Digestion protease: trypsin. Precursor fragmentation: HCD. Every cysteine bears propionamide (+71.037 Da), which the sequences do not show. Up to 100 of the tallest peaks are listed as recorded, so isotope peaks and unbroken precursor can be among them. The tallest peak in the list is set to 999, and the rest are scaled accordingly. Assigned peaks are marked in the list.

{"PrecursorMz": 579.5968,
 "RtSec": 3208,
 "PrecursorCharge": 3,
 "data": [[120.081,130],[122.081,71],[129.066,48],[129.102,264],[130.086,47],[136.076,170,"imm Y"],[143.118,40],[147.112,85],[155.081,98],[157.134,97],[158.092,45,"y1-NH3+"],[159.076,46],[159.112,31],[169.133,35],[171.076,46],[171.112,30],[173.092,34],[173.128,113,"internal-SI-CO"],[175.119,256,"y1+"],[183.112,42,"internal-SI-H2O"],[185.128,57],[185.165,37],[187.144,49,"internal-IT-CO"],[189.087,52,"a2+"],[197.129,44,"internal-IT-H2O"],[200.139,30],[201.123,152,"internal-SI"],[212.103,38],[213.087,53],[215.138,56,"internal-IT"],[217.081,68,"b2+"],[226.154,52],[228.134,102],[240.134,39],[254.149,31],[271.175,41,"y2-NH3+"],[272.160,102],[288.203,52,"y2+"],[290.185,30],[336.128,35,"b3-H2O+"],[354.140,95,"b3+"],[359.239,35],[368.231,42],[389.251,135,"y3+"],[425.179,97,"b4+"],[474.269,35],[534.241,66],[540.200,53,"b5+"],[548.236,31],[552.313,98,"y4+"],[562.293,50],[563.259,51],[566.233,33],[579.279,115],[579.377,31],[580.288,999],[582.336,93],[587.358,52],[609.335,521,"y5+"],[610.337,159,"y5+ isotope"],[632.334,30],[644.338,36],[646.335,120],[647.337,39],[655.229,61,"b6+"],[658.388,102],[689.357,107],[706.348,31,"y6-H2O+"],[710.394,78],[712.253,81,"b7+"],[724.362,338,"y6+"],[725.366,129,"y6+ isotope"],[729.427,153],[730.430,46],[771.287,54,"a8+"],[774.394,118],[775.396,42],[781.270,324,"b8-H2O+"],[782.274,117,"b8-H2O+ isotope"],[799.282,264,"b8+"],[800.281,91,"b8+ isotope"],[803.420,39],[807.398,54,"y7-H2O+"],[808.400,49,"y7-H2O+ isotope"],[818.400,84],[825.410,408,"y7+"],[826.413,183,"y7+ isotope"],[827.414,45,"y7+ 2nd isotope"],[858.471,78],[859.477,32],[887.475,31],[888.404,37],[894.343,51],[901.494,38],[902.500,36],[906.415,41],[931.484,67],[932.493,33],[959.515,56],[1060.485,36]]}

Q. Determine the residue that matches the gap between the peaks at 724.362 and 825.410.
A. Gap: 101.048 | Match: threonine (T) | Residue mass: 101.048

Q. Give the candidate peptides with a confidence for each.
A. DTHADDGSITDGYTIR, 99%

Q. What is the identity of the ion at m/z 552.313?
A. At m/z 552.313 the ion is y4+, which denotes the last 4 residues (YTIR), charge 1+.